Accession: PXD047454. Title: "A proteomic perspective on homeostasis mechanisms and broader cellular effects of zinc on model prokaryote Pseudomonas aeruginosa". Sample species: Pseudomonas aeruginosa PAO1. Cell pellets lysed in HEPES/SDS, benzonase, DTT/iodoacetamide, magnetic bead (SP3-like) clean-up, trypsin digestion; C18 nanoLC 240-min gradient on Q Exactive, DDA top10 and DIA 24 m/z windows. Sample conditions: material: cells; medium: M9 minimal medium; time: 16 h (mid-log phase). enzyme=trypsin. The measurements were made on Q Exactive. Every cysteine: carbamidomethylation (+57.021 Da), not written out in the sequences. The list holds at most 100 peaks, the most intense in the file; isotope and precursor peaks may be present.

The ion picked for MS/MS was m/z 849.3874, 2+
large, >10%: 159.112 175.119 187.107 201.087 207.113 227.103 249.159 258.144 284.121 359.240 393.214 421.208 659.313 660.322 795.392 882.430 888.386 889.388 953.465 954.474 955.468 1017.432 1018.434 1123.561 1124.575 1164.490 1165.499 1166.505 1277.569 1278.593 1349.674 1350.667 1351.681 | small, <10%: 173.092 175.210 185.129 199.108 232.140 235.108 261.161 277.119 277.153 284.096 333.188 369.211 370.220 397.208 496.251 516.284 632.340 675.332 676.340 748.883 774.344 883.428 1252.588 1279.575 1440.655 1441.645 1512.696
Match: SVAYIFENDYYTGR
How sure: very likely, 90%
Neutral mass: 1696.760 Da
Peak assignments: a2 (159.112) | y1 (175.119) | b2 (187.107) | int. AY-CO (207.113) | y2 (232.140) | int. AY (235.108) | int. YI-CO (249.159) | b3 (258.144) | int. IF (261.161) | int. FE (277.119) | int. YI (277.153) | y3 (333.188) | a4 (393.214) | b4 (421.208) | y4 (496.251) | b5-H2O (516.284) | y5 (659.313) | y5 iso1 (660.322) | y6 (774.344) | y7 (888.386) | y7 iso1 (889.388) | y8 (1017.432) | y8 iso1 (1018.434) | y9 (1164.490) | y9 iso1 (1165.499) | y9 iso2 (1166.505) | y10 (1277.569) | y11 (1440.655)